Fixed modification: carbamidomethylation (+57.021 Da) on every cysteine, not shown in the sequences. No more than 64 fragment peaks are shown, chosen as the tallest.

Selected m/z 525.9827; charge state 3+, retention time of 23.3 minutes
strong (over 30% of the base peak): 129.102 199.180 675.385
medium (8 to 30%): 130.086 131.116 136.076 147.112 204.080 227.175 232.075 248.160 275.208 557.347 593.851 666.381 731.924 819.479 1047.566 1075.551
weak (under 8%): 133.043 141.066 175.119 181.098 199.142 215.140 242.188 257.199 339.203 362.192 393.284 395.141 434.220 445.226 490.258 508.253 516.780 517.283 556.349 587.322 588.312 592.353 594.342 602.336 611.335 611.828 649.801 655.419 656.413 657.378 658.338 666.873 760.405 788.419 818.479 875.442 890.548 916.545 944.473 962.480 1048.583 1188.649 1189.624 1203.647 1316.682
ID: LLYNRPGTVSSLKK
Estimated probability: 99%
Chemical formula: C71H122N20O20; Monoisotopic mass: 1574.9144 Da; Intensity explained: 57%; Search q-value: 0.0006; Protein match: Protein DEK (Dek, Q7TNV0); Protein positions: 116-129; Neutral mass: 1574.926 Da
Fragment annotation:
  129.10 y1-H2O
  130.09 y1-NH3
  136.08 immonium Y
  147.11 y1
  199.18 a2
  227.18 b2
  242.19 internal LK
  257.20 y2-H2O
  275.21 y2
  593.85 y11++
  666.38 y12-H2O++
  666.87 y12-NH3++
  675.39 y12++
  731.92 y13++
  819.48 y8
  916.55 y9
  1188.65 b11

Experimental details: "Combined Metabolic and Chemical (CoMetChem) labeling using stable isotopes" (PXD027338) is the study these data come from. The specimen is from Mus musculus. Sample details: strain: RAW 264.7; material: histones from macrophage cell nuclei; extract: acid extraction, chemical acetylation with 13C4,D6-acetic anhydride, tryptic digest; method: nano-LC-MS/MS, Orbitrap, DDA with inclusion list. The proteins underwent trypsin digestion. Fragmented by HCD.